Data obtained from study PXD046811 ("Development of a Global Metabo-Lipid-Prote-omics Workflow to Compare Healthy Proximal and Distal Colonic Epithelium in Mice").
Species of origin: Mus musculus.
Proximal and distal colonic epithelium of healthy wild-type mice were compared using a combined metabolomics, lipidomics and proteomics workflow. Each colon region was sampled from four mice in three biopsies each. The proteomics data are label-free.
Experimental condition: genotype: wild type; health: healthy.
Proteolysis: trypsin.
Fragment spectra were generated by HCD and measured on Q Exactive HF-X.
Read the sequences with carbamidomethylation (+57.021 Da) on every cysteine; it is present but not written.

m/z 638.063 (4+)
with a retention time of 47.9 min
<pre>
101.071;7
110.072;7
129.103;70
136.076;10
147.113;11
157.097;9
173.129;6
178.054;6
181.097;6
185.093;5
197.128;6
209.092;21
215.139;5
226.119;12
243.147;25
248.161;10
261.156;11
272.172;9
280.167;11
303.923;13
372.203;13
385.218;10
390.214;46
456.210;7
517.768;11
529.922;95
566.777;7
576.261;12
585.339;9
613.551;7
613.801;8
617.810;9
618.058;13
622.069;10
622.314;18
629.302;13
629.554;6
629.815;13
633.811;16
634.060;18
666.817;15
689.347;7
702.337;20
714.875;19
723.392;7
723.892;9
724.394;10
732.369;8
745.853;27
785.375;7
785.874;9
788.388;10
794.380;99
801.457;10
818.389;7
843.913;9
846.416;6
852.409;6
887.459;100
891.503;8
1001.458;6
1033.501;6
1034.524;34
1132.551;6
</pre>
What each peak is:
y1: 147.113
y2: 248.161
y3: 385.218
y5: 585.339
y6: 732.369
y7: 846.416
b13^2: 714.875
b14^2: 788.388
b15^2: 852.409
y1-H2O: 129.103
b15-NH3^2: 843.913
parent-CH4SO^4: 622.069
parent-NH3^4: 633.811
immonium Q: 101.071
immonium H: 110.072
parent-CH4SO^4 isotope: 622.314
parent-NH3^4 isotope: 634.060
Candidate: KLLEGEESRLESGM(ox)QNM(ox)SIHTK
ID confidence: 90%
Elemental formula: C104H177N31O39S2; Calculated mass: 2548.2261 Da; Explained intensity: 23%; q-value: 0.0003; Source protein: Keratin, type II cytoskeletal 8 (Krt8, P11679); Location: 399-420; Species: Mus musculus; Precursor neutral mass: 2548.223 Da; Order taken from the database: K1-G13, S18-I19
Probable co-eluting peptide: EPVPSAAEGKEELADENK (3+), giving y2 261.156, y5 576.261, y6 689.347, y7 818.389, y10 1132.551